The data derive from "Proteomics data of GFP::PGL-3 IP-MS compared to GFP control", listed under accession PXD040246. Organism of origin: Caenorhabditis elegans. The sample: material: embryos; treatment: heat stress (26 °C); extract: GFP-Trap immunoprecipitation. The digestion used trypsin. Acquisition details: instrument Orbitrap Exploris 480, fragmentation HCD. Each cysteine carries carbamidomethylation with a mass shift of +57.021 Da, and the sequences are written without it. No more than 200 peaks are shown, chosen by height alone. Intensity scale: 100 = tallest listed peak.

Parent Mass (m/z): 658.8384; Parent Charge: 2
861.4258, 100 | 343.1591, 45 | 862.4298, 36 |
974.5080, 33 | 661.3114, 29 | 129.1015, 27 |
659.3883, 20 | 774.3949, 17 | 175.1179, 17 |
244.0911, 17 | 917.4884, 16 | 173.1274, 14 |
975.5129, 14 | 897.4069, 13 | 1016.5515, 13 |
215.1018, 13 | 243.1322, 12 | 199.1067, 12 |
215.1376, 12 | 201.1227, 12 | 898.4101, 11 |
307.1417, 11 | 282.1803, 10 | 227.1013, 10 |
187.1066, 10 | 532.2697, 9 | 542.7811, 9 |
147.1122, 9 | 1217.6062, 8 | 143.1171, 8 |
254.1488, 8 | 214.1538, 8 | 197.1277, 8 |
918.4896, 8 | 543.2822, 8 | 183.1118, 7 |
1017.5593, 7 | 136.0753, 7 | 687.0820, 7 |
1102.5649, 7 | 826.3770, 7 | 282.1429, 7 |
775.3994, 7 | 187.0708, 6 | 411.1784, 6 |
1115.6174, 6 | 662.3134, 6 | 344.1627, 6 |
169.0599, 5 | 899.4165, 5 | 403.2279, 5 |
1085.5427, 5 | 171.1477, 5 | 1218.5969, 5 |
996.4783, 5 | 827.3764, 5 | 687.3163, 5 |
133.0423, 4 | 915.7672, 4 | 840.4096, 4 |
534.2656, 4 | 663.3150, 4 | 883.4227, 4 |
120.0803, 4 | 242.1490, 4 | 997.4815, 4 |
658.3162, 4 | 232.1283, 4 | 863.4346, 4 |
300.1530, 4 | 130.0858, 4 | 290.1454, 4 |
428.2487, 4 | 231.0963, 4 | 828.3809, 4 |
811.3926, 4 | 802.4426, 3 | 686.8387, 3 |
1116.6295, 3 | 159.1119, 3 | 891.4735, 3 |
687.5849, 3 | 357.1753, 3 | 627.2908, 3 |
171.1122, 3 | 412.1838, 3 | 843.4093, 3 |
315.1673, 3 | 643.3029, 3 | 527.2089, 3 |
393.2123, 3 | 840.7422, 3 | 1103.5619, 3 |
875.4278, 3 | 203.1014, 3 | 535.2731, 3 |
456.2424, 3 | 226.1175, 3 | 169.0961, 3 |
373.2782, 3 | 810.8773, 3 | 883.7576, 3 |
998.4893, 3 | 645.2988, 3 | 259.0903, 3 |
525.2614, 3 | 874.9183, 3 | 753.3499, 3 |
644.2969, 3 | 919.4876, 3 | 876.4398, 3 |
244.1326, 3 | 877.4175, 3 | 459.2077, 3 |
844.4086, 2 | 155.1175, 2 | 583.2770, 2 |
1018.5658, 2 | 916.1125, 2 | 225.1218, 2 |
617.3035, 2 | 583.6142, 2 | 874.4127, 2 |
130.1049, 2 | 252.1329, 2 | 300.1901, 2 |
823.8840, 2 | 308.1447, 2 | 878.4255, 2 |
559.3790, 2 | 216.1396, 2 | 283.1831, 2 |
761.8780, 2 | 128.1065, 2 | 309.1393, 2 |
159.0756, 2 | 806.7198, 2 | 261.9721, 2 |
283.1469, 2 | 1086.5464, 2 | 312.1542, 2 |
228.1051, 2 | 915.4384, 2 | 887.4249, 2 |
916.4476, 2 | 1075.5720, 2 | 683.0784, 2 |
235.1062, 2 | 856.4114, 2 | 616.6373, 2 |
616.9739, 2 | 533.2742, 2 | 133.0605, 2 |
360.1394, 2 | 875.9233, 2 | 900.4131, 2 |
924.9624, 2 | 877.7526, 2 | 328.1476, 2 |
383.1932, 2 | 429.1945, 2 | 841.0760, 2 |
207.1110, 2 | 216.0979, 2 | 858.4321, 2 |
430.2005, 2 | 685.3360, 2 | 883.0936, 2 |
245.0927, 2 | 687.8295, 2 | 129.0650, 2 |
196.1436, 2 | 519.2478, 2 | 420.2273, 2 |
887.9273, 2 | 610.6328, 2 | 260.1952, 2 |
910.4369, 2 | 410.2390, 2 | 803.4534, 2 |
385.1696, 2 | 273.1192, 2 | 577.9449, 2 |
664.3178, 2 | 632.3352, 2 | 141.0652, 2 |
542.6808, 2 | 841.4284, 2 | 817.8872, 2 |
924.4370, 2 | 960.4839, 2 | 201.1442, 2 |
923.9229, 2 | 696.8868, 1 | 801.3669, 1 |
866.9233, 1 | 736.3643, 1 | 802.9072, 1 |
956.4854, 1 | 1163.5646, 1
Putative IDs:
1) VDQISIEEIDR - 99%
Precursor mass error: +0.2 ppm
Explained intensity: 51%
Bond coverage: 9 of 10
Organism: Caenorhabditis elegans
Measured neutral mass: 1315.662 Da
Peaks accounted for: 173.1274 [int(IS-CO)], 175.1179 [y1], 183.1118 [int(IS-H2O)], 187.1066 [a2], 201.1227 [int(IS)], 214.1538 [int(QI-CO)], 215.1018 [b2], 215.1376 [int(IE-CO)], 216.0979 [int(DQ-CO)], 216.1396 [int(IE-CO) isotope], 225.1218 [int(IE-H2O)], 231.0963 [int(EE-CO)], 242.1490 [int(QI)], 243.1322 [int(IE)], 244.0911 [int(DQ)], 245.0927 [int(DQ) isotope], 259.0903 [int(EE)], 273.1192 [y2-NH3], 290.1454 [y2], 315.1673 [a3], 343.1591 [b3], 344.1627 [b3 isotope], 357.1753 [int(DQI)], 403.2279 [y3], 428.2487 [a4], 456.2424 [b4], 459.2077 [int(SIEE)], 525.2614 [b5-H2O], 532.2697 [y4], 533.2742 [y4 isotope], 542.7811 [y9-H2O++], 543.2822 [y9-H2O++ isotope], 643.3029 [y5-H2O], 661.3114 [y5], 662.3134 [y5 isotope], 663.3150 [y5 2nd isotope], 664.3178 [y5 3rd isotope], 774.3949 [y6], 775.3994 [y6 isotope], 843.4093 [y7-H2O], 844.4086 [y7-H2O isotope], 861.4258 [y7], 862.4298 [y7 isotope], 863.4346 [y7 2nd isotope], 897.4069 [b8-NH3], 898.4101 [b8-NH3 isotope], 899.4165 [b8-NH3 2nd isotope], 900.4131 [b8-NH3 3rd isotope], 974.5080 [y8], 975.5129 [y8 isotope], 1085.5427 [y9-NH3], 1086.5464 [y9-NH3 isotope], 1102.5649 [y9], 1103.5619 [y9 isotope]